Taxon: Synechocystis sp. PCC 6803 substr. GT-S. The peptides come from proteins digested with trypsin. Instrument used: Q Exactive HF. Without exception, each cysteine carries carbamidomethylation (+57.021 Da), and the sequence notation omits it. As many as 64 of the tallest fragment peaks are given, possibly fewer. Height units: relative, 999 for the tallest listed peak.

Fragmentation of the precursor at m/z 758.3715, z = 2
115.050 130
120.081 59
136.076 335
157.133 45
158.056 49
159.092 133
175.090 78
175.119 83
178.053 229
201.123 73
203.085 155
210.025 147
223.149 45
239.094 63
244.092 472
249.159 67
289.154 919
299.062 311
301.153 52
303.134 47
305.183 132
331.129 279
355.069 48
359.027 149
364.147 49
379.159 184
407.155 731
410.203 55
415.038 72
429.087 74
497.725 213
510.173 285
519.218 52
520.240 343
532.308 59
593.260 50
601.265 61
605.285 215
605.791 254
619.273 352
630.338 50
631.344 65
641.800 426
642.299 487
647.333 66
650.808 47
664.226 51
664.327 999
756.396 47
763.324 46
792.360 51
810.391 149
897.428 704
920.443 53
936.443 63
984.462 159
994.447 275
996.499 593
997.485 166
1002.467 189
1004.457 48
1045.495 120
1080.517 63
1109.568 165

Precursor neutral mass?
Result 1514.728 Da; calc: (m/z − 1.00728) × 2.

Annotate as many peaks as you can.
115.050 → b1+
136.076 → imm. Y
201.123 → y2-NH3+
244.092 → b2+
305.183 → y3+
379.159 → a3+
407.155 → b3+
520.240 → b4+
532.308 → y5+
647.333 → y6+
810.391 → y7+
897.428 → y8+
996.499 → y9+
1109.568 → y10+

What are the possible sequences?
(carb)-AEYLVSYDNLSAK [0.85]

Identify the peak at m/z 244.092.
At m/z 244.092 the ion is b2+, which denotes the first 2 residues (AE), charge 1+.